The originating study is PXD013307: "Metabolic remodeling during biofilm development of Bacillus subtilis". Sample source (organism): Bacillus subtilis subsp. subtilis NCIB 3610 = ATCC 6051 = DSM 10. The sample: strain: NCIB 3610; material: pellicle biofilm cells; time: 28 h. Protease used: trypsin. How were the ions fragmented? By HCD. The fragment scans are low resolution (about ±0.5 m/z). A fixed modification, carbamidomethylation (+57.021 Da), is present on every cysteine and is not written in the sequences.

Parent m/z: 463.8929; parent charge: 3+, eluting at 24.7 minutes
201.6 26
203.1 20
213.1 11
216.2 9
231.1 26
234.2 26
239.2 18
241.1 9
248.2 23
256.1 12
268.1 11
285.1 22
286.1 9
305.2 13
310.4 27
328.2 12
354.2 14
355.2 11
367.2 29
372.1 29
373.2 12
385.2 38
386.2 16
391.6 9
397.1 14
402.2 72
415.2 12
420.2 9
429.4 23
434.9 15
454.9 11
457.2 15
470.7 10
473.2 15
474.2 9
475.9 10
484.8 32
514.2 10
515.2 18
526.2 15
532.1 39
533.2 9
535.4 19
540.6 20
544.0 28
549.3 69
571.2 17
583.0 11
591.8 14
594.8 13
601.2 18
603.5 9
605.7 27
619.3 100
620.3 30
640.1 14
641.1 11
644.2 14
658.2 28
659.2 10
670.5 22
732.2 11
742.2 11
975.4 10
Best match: SPTEENISFHTK (high)
Modified residues: none; Chemical formula: C60H92N16O22; Calculated monoisotopic mass: 1388.6572 Da; Error: -0.2 ppm; From protein: Sporulation-delaying protein SdpA (sdpA, O34889); Species: Bacillus subtilis; Measured neutral mass: 1388.657 Da; Order not shown by the fragments: S1-P2, T3-E4, E5-N6, T11-K12
Peaks accounted for: 248.2 y2, 268.1 b3-H2O, 367.2 y3-H2O or y6++, 385.2 y3, 415.2 b4, 514.2 y4-H2O, 515.2 y4-NH3, 526.2 b5-H2O, 532.1 y4, 533.2 y4 M+1, 601.2 y5-H2O, 603.5 y10++, 619.3 y5, 620.3 y5 M+1, 658.2 b6, 659.2 b6 M+1, 732.2 y6, 975.4 y8